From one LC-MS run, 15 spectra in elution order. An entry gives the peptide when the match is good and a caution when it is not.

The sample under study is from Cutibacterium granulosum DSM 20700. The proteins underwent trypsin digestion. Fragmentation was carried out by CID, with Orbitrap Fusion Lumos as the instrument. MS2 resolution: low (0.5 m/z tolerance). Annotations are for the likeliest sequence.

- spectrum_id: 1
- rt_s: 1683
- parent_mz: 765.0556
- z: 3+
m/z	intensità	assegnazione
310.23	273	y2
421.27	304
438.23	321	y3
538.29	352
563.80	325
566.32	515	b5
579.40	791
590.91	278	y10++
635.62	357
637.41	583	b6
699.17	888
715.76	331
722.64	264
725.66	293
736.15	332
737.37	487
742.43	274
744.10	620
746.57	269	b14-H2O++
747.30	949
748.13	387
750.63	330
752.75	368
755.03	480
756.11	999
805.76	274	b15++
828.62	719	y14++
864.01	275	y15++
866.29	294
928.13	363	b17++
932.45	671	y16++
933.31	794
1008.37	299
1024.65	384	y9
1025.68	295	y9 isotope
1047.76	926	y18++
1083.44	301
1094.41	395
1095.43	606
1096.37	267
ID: VVTEHAWFAARPSGTEDKYK as its M+1 isotope
Confidence: 99%
Explained intensity: 34%
Precursor neutral mass: 2292.145 Da (M+1 peak)

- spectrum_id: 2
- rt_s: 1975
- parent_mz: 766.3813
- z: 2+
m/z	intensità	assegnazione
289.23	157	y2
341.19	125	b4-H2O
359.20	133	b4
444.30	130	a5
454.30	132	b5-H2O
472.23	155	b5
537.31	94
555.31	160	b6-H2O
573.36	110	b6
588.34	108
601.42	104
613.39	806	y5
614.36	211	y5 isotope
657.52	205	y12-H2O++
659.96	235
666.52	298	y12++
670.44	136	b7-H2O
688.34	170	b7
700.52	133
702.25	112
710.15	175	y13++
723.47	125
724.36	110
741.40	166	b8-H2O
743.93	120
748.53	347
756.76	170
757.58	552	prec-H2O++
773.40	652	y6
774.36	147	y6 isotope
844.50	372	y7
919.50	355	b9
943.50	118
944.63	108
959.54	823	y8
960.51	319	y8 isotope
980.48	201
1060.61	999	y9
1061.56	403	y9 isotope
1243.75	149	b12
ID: ISTGITN[+0.9840]AC[+57.0215]PQVNR
Confidence: 99%
Explained intensity: 79%
Organism: Cutibacterium granulosum
Precursor neutral mass: 1530.748 Da

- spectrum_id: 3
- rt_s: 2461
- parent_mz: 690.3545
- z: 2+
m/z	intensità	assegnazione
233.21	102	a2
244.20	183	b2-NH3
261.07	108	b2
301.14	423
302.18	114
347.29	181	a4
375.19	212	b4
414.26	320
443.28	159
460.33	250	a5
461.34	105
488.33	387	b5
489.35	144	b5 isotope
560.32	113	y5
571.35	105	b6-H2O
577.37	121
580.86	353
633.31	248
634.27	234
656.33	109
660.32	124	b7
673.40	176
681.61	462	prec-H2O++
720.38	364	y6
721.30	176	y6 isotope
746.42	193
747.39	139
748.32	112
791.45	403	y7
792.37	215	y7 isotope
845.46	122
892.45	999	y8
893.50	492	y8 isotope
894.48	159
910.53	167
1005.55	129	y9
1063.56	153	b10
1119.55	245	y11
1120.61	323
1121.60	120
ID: IFGGITAC[+57.0215]DQVAK
Confidence: 99%
Explained intensity: 60%
Organism: Cutibacterium granulosum
Precursor neutral mass: 1378.694 Da

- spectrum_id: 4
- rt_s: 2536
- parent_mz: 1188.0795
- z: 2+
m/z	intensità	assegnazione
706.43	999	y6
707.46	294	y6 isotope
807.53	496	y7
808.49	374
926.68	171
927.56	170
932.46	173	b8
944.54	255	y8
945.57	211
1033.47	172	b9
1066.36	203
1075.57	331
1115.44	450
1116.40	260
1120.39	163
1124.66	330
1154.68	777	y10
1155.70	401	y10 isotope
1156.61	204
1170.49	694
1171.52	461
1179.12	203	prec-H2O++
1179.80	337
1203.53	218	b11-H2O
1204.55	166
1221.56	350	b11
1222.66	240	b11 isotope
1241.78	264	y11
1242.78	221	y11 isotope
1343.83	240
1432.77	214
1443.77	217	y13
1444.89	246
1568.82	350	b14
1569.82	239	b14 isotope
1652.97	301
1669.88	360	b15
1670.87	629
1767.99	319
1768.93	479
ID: HAQ[+0.9840]GTIC[+57.0215]YTTSPIHTPESFVK
Confidence: 70%
Precursor neutral mass: 2374.144 Da

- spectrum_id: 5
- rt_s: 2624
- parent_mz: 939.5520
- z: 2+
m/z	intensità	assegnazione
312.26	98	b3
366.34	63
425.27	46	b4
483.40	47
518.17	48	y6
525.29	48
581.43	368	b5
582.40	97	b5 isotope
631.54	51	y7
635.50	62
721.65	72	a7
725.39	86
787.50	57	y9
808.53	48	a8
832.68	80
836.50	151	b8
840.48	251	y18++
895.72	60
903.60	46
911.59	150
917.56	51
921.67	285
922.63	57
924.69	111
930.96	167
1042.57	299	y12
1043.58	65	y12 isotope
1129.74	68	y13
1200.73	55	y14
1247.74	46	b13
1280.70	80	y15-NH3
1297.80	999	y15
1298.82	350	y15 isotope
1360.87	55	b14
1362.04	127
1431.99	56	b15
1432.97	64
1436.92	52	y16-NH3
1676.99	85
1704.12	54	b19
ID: VVLLRPASPGTGVIAGGSAR
Confidence: 99%
Explained intensity: 69%
Organism: Cutibacterium granulosum
Precursor neutral mass: 1877.089 Da

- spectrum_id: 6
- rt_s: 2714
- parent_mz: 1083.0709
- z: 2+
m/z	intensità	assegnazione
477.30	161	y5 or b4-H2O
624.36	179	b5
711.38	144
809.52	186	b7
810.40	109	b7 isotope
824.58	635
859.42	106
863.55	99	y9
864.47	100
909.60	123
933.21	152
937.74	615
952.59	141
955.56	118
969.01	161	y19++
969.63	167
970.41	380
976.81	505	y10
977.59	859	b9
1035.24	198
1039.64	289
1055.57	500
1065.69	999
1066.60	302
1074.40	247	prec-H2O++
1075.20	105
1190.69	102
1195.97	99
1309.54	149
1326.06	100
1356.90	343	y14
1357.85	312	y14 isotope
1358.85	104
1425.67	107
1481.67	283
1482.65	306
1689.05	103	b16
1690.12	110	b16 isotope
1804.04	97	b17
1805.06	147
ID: LDHEEGKPAVILMVGVN[+0.9840]GTGK
Confidence: 40%
Precursor neutral mass: 2164.127 Da

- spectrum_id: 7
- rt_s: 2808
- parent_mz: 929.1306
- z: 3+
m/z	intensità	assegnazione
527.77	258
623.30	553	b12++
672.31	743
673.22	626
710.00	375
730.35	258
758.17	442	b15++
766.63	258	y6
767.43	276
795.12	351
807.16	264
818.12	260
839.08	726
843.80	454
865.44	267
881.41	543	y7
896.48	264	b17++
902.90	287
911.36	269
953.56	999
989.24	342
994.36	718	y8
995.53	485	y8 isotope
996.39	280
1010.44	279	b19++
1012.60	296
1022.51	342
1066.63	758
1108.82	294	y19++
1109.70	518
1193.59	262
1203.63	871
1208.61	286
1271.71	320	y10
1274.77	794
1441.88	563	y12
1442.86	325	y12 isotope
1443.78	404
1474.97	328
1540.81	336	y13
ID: TGQPAN[+0.9840]RPHTLAVGLYNLDDDM[+15.9949]LTR
Confidence: 35%
Close rivals: TGQ[+0.9840]PANRPHTLAVGLYNLDDDM[+15.9949]LTR, 25%; TGQPANRPHTLAVGLYN[+0.9840]LDDDM[+15.9949]LTR, 10%; TGQPANR[+0.9840]PHTLAVGLYNLDDDM[+15.9949]LTR, 5%
Precursor neutral mass: 2784.370 Da

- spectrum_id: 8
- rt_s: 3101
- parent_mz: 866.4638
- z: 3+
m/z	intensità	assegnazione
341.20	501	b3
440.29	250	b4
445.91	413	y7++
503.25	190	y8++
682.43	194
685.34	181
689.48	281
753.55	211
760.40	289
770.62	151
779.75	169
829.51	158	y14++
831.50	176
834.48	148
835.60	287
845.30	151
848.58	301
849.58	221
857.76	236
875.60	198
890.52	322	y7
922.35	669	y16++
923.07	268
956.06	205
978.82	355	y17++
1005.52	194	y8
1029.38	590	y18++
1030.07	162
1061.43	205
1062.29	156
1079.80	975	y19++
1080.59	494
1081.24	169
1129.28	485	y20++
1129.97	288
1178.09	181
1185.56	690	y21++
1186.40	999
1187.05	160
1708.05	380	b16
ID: VQLVTTIGQTIHDSVN[+0.9840]NFQTKPR
Confidence: 75%
Close rivals: VQLVTTIGQTIHDSVNNFQ[+0.9840]TKPR, 5%
Organism: Cutibacterium granulosum
Precursor neutral mass: 2596.370 Da

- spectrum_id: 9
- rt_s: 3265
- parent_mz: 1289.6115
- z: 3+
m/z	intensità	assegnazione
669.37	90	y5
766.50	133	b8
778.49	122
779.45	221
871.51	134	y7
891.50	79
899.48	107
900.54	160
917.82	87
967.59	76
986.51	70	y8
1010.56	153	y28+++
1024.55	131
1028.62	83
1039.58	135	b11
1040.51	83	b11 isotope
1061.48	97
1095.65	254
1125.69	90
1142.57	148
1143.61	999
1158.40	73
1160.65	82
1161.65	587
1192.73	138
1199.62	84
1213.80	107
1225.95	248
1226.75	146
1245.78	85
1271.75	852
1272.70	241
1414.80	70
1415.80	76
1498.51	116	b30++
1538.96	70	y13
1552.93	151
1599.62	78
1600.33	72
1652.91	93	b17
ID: VGRPGAIDASDLNEGAETAGMTLTSTHNLDSDWQAHK as its M+1 isotope
Confidence: 50%
Precursor neutral mass: 3865.813 Da (M+1 peak)

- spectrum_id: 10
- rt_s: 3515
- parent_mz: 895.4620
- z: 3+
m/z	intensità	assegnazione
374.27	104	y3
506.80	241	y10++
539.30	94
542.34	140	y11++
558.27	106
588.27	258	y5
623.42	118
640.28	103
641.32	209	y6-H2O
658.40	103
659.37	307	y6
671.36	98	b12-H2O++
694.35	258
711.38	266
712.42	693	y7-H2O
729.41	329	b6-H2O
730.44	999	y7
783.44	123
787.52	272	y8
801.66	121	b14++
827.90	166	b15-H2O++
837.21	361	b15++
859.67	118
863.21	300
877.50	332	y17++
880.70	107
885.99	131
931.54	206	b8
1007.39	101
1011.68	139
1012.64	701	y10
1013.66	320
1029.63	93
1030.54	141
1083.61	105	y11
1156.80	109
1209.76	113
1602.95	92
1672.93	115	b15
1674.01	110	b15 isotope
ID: YVFTVHALPTETLEAPQGAAN[+0.9840]VQAR
Confidence: 65%
Close rivals: YVFTVHALPTETLEAPQGAANVQ[+0.9840]AR, 20%
Precursor neutral mass: 2683.364 Da

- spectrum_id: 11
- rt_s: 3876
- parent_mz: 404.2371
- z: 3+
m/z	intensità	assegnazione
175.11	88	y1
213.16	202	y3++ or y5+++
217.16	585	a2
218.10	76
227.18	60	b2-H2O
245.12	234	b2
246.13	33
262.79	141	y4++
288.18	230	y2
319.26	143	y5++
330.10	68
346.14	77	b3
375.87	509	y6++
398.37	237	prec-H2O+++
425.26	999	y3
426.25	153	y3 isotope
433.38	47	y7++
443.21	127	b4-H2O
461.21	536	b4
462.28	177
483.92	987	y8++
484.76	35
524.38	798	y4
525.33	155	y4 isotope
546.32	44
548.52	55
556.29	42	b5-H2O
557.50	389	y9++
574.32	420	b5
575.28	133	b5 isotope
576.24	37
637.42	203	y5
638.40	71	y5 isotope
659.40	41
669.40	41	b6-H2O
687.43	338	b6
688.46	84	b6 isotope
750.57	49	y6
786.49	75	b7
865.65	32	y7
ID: PFTDILVHLR
Confidence: 99%
Explained intensity: 94%
Precursor neutral mass: 1209.689 Da

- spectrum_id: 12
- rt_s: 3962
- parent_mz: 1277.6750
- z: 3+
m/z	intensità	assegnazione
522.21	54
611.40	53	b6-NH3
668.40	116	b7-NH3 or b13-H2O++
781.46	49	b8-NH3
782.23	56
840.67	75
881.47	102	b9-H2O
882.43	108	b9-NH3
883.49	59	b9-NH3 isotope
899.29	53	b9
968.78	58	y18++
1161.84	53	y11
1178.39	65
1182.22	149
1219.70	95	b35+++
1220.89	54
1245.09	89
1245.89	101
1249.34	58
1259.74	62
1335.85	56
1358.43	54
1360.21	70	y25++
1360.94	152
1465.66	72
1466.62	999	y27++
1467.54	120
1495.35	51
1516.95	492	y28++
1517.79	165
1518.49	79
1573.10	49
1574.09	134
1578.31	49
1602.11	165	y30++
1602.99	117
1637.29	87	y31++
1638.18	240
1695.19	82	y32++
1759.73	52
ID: QAIEDAGLTPDQ[+0.9840]IDTVIIASVSHHRPSPSLATYVAR as its M+1 isotope
Confidence: 55%
Close rivals: QAIEDAGLTPDQIDTVIIASVSHHRPSPSLATYVAR as its M+2 isotope, 30%
Precursor neutral mass: 3830.003 Da (M+1 peak)

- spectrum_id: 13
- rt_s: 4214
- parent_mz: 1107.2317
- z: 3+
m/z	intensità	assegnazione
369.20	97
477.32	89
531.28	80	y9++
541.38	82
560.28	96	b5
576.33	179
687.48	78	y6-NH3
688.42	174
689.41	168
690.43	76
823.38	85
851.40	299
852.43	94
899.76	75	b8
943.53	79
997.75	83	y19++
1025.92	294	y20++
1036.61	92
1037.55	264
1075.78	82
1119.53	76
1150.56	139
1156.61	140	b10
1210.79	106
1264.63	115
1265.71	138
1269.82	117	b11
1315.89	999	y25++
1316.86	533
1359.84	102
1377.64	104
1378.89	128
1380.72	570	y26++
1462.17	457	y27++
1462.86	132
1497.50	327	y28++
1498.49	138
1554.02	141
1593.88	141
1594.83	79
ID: LVIAYEPIWAIGTGETATADDAQ[+0.9840]EVC[+57.0215]GAIRK
Confidence: 70%
Close rivals: LVIAYEPIWAIGTGETATADDAQEVC[+57.0215]GAIRK as its M+1 isotope, 20%
Organism: Cutibacterium granulosum
Precursor neutral mass: 3318.673 Da

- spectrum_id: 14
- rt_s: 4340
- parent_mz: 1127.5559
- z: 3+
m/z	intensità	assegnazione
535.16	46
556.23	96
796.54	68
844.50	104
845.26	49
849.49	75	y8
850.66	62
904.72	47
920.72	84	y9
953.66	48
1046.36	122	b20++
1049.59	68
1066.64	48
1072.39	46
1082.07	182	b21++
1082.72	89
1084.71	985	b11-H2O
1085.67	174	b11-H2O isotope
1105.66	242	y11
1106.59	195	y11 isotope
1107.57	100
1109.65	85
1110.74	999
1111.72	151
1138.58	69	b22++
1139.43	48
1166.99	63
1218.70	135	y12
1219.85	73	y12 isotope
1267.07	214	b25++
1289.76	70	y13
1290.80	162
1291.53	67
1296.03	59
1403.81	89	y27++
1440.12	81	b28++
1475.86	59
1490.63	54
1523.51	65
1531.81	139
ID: VTTTGDLQ[+0.9840]IDGHHSVEDTAIALGQAMSQALGDK
Confidence: 55%
Close rivals: VTTTGDLQIDGHHSVEDTAIALGQAMSQALGDK as its M+1 isotope, 5%
Precursor neutral mass: 3379.646 Da

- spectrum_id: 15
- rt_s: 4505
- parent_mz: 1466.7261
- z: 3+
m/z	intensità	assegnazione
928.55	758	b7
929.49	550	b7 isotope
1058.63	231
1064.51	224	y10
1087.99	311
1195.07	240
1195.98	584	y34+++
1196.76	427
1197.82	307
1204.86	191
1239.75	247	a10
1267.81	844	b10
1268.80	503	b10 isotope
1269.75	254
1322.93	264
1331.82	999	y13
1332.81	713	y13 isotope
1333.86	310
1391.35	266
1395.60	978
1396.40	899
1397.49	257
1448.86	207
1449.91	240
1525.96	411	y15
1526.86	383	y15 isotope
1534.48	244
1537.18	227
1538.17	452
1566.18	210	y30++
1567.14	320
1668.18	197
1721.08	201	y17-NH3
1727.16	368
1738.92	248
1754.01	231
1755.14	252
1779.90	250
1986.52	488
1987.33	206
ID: RVEEWLDEPIPGEVEGIEFNFSSPN[+0.9840]GHPGISSVTFDVPGR as its M+1 isotope
Confidence: 35%
Close rivals: RVEEWLDEPIPGEVEGIEFNFSSPNGHPGISSVTFDVPGR as its M+2 isotope, 20%
Precursor neutral mass: 4397.156 Da (M+1 peak)